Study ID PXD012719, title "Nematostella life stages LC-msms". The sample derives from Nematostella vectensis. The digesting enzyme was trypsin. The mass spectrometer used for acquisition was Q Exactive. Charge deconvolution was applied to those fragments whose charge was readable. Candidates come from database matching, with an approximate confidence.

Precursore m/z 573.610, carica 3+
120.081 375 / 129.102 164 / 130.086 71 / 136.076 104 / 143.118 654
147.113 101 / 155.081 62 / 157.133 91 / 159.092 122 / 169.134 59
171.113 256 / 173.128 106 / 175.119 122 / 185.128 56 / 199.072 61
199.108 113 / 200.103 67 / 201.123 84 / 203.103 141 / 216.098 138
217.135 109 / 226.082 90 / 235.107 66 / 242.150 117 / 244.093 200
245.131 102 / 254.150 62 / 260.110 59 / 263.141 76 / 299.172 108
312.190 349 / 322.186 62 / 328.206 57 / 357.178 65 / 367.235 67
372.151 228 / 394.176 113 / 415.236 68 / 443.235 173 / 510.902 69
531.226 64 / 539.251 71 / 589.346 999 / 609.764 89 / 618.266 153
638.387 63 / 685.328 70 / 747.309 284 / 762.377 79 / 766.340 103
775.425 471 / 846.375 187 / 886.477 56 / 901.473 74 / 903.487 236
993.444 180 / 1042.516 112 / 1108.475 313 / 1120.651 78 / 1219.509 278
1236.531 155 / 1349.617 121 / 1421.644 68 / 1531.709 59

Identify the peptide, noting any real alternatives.
#1 GLQALQDFVESHC(cam)SK (0.99)

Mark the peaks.
120.081,immonium F
129.102,y1-H2O
130.086,y1-NH3
143.118,a2
147.113,y1
171.113,b2
299.172,b3
357.178,int(LQD)
394.176,y3
609.764,y10-H2O(2+)
618.266,y5
747.309,y6
766.340,y13-NH3(2+)
846.375,y7
993.444,y8
1108.475,y9
1219.509,y10-NH3
1236.531,y10
1349.617,y11

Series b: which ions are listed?
b2 and b3.

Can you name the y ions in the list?
y1, y3, y5, y6, y7, y8, y9, y10 and y11.

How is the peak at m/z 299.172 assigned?
m/z 299.172 is assigned as b3, that is, the first 3 residues (GLQ), charge 1+.

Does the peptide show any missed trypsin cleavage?
There are none.